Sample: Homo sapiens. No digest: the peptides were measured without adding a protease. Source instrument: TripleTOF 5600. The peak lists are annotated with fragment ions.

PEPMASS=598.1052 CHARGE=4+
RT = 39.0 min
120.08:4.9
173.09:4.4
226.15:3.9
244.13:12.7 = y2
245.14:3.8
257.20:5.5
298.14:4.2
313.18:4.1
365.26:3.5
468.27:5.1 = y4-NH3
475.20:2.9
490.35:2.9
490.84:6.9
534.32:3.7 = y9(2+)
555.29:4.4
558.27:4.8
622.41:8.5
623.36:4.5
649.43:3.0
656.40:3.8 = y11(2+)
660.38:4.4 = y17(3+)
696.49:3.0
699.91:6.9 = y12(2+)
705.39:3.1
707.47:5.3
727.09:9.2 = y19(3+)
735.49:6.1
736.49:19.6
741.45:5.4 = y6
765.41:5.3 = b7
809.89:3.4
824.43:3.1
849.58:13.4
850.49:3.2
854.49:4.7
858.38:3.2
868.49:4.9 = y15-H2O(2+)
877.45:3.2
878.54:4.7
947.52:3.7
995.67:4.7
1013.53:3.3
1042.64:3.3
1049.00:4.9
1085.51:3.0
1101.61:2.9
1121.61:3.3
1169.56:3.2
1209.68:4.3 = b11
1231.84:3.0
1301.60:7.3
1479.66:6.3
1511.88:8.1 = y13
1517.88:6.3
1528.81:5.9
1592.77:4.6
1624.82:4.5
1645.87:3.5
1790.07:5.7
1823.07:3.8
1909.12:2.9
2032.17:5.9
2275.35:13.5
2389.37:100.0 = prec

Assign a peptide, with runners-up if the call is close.
  LPAEPKELISMIQVVKQKLPQ [almost certain, 99%]

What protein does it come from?
Receptor-type tyrosine-protein phosphatase C (PTPRC, P08575), residues 1130 to 1150.

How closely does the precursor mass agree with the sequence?
The error is +4.3 ppm, given a calculated m/z of 598.1026.

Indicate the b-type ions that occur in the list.
b7 and b11.

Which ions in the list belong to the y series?
y2, y6, y9, y11, y12, y13, y17 and y19.